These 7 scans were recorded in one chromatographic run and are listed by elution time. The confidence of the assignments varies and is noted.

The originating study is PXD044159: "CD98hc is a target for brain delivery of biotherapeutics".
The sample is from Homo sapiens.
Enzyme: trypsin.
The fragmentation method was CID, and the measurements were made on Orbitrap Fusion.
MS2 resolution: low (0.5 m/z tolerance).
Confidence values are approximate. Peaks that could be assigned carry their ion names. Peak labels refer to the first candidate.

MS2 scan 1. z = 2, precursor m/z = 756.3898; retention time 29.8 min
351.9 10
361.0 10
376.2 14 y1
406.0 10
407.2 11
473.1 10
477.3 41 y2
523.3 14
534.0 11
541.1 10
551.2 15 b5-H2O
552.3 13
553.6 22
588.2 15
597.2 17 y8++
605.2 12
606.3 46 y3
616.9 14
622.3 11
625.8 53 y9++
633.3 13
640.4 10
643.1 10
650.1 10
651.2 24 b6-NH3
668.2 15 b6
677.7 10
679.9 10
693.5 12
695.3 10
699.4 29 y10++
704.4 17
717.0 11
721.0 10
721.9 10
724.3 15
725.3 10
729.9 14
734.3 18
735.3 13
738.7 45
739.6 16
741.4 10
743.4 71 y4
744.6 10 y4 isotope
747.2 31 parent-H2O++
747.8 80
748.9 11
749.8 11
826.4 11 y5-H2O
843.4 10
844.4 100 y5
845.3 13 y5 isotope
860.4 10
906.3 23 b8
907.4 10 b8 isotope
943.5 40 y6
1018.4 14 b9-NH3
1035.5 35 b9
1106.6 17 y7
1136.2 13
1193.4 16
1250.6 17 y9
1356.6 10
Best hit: NFGSYVTHETK[TMT6plex]
Posterior probability: 99%
Modified residues: a TMT 6/10/11-plex tag on K11 | Error: +2.1 ppm | Intensity explained: 51%

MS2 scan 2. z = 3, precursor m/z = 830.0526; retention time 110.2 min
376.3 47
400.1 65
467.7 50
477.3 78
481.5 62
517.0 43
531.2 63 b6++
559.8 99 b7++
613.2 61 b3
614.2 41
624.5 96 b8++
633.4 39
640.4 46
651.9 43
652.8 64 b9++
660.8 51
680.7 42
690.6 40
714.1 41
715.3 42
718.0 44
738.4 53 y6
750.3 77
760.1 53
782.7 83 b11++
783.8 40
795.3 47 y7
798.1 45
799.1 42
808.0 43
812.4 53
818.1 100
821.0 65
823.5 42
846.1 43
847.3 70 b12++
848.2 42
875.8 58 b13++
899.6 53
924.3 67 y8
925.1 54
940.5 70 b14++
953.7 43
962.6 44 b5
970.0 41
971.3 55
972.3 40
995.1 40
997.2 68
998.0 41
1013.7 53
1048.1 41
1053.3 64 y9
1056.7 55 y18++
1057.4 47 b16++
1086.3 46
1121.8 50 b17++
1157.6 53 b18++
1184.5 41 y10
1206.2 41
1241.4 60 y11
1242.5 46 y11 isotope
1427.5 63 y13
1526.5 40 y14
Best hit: [TMT6plex]-FVHWYVGEGMEEGEFSEAR
Posterior probability: 99%
Modified residues: a TMT 6/10/11-plex tag on the N-terminus | Error: -0.3 ppm | Intensity explained: 41%

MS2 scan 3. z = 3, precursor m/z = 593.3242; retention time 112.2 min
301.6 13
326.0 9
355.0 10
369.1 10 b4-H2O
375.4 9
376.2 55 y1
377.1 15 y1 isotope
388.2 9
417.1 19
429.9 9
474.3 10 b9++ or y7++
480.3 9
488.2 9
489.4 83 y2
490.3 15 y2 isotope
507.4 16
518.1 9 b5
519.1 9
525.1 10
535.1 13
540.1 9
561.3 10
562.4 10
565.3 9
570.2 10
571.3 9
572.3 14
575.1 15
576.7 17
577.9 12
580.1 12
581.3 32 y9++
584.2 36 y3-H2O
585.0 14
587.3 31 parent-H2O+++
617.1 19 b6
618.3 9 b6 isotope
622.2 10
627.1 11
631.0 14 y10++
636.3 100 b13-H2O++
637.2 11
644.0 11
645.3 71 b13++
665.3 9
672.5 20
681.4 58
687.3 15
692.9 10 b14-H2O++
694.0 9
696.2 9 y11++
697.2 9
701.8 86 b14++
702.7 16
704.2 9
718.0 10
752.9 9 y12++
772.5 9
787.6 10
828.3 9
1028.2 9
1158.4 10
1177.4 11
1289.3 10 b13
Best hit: DASLMVTNDGATILK[TMT6plex]
Posterior probability: 99%
Modified residues: a TMT 6/10/11-plex tag on K15 | Error: +0.7 ppm | Intensity explained: 54%

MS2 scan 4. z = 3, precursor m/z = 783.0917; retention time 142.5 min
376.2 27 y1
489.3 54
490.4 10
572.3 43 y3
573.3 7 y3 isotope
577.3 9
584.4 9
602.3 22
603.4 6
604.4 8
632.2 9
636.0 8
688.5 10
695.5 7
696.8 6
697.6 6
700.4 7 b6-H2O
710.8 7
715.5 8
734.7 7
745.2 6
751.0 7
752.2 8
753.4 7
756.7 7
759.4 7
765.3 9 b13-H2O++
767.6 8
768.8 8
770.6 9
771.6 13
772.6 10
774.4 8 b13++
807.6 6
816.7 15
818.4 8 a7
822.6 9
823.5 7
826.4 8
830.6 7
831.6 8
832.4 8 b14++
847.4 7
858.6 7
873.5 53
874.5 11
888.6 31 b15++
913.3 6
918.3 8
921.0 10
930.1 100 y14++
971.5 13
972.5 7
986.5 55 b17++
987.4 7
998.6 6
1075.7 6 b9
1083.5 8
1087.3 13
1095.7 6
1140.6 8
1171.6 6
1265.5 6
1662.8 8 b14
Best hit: LFLNETQTQEITEDIPVK[TMT6plex]
Posterior probability: 85%
Lower-ranked matches: [TMT6plex]-PSGLTRSTSM[Oxidation]LISSGHNK[TMT6plex] 5%
Modified residues: a TMT 6/10/11-plex tag on K18 | Error: +0.5 ppm | Intensity explained: 38%

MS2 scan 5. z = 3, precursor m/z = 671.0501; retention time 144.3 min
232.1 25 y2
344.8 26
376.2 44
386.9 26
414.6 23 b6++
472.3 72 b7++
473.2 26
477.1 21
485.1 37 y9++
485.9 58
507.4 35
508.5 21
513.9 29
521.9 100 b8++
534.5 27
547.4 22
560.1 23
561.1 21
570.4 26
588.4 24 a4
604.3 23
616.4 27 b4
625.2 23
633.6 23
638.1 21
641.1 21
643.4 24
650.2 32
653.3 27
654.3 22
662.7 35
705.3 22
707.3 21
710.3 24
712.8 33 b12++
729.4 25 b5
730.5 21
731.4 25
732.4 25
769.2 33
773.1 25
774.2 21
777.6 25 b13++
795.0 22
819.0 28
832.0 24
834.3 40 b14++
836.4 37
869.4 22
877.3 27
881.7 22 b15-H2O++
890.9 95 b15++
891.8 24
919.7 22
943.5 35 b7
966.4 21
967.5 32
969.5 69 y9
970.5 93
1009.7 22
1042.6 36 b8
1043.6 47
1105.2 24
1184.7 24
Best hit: [TMT6plex]-R[Deamidated]TGAIVDVPVGEELLGR
Posterior probability: 90%
Modified residues: a TMT 6/10/11-plex tag on the N-terminus and citrullination on R1 | Error: -1.4 ppm | Intensity explained: 34%

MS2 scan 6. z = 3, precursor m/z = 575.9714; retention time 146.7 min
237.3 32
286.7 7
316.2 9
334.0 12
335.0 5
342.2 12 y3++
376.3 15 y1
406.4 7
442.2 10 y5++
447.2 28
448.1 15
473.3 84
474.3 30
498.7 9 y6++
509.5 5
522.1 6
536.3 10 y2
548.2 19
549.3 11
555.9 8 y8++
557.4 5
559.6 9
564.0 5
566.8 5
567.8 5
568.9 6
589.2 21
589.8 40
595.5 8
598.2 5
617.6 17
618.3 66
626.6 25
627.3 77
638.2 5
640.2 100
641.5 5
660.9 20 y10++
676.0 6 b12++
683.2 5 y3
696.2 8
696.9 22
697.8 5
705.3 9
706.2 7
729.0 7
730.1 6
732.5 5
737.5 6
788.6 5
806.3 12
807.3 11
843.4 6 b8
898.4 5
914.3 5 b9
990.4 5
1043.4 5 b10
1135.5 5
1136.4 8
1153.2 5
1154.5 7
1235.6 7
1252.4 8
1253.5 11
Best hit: EYLPIGGLAEFC[Carbamidomethyl]K[TMT6plex]
Posterior probability: 70%

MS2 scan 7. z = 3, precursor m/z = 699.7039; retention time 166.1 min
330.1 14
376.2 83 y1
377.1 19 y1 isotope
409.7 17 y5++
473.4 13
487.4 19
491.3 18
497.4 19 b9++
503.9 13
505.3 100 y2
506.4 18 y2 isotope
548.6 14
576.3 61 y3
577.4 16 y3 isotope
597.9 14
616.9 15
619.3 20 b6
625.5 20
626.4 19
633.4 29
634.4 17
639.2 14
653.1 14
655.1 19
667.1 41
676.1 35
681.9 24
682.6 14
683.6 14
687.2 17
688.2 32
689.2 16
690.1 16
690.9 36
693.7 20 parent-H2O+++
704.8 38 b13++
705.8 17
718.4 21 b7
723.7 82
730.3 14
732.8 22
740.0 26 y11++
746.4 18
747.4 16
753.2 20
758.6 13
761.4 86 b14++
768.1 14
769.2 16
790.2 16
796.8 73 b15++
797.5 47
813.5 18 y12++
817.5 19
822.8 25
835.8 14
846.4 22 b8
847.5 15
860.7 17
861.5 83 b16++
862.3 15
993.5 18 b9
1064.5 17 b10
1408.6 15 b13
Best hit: ITGEAFVQFASQELAEK[TMT6plex]
Posterior probability: 99%
Modified residues: a TMT 6/10/11-plex tag on K17 | Error: -4.5 ppm | Intensity explained: 47%